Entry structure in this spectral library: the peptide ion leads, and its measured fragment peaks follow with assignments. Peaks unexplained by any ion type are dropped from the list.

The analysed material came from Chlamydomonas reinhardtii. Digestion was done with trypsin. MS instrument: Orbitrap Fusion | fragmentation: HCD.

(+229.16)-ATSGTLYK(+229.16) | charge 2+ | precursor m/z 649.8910
peak 136.075 5.99 [Imm-Y]
peak 230.171 100.00 [tag ion]
peak 273.213 22.54 [a1]
peak 301.208 47.41 [b1]
peak 374.261 7.12 [a2]
peak 376.276 52.63 [y1]
peak 402.256 28.20 [b2]
peak 461.293 5.37 [a3]
peak 489.289 17.53 [b3]
peak 539.340 45.95 [y2]
peak 546.308 14.57 [b4]
peak 640.886 59.39 [prec-H2O 2+]
peak 647.358 41.27 [b5]
peak 652.424 25.04 [y3]
peak 732.445 10.25 [a6]
peak 742.426 7.18 [b6-H2O]
peak 753.473 15.19 [y4]
peak 760.443 53.42 [b6]
peak 810.495 28.50 [y5]
peak 895.511 8.64 [a7]
peak 897.528 45.13 [y6]
peak 923.508 37.07 [b7]
peak 998.574 76.69 [y7]
Conf.: 0.99